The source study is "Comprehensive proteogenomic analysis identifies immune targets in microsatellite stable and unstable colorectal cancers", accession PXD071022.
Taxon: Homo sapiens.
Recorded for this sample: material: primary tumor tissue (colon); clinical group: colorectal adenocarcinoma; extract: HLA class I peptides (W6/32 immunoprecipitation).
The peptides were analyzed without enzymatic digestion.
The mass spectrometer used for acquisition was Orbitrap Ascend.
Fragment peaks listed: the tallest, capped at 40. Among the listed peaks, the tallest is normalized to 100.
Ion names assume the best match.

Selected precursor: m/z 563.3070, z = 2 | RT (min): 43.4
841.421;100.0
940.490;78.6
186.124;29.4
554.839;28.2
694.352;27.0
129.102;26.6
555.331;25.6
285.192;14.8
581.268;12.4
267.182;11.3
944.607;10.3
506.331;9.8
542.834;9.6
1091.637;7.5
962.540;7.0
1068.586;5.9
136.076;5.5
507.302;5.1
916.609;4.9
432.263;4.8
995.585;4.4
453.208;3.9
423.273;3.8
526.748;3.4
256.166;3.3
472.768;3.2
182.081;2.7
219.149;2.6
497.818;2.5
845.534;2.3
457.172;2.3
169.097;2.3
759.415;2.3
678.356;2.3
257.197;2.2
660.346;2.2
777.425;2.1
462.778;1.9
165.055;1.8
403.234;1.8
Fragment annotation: 136.076 imm(Y), 169.097 b2-NH3, 182.081 y1, 186.124 b2, 257.197 a3, 267.182 b3-H2O, 285.192 b3, 432.263 b4, 453.208 y3, 472.768 b8++, 581.268 y4, 694.352 y5, 841.421 y6, 940.490 y7, 1068.586 y8
Best match: GKVFIQRDY - 0.99
Mods: none | Chemical formula: C52H80N14O14